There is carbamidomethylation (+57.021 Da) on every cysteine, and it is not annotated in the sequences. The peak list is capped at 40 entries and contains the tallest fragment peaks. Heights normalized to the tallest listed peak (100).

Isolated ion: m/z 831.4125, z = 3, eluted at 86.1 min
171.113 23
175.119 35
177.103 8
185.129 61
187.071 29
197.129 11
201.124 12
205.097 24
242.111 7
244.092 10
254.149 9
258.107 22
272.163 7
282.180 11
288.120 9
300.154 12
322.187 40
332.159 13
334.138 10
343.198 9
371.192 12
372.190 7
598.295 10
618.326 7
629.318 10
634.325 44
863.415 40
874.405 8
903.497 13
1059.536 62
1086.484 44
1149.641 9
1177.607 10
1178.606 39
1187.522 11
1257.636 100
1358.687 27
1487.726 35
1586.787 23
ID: IAFGEGPSFVETPTPVGHAFEFR
Match probability: 90%
Formula: C117H166N28O33; Theoretical neutral mass: 2491.2172 Da; Precursor mass error: -0.6 ppm; Explained intensity: 66%; Backbone bonds with an ion: 10 of 22; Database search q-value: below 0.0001
Interpreted peaks:
175.12  y1
177.10  int. FG-CO
185.13  b2
187.07  int. GE
197.13  int. PV
205.10  int. FG
242.11  int. GPS
244.09  int. GEG
254.15  int. PVG
300.15  int. TPT
322.19  y2
332.16  int. PSF
334.14  int. FGE
598.30  y4
629.32  y11++
863.42  y7
1059.54  y9
1257.64  y11
1358.69  y12
1487.73  y13
1586.79  y14

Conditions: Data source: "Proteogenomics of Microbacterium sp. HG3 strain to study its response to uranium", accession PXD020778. This sample is of Microbacterium sp. origin. The sample: strain: HG3. The protease used was trypsin. Acquisition was done on Q Exactive HF.